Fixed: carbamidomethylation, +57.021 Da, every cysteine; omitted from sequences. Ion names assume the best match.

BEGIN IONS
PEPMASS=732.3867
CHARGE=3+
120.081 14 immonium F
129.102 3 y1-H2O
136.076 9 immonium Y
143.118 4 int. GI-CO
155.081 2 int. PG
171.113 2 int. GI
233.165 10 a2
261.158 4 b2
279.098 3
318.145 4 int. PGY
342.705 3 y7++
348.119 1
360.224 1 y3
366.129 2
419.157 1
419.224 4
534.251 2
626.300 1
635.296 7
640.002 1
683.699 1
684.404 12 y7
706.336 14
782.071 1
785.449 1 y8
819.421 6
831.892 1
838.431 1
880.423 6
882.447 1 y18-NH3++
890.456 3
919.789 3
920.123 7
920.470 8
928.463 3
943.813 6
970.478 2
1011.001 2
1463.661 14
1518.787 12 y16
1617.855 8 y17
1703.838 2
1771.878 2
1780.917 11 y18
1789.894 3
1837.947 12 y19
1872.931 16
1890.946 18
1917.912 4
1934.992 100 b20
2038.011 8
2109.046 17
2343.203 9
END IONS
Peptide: FLPGYVGGIQEGAVTPAGVVNK + a sodium ion in place of a proton (+21.982 Da) (site open)
Reliability: 40%
Next best: another sequence or form (prob. 60%)

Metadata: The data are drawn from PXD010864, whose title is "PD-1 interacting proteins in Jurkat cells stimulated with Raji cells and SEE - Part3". The sample was prepared from Homo sapiens. Recorded for this sample: strain: Jurkat T cells with Raji B cells; material: cell lysate; extract: Strep-Tactin affinity purification of PD-1 complexes. Digestion: trypsin. The instrument used was Orbitrap Fusion Lumos. The peak lists were processed by MaxQuant, which moves fragments of known charge to their 1+ m/z.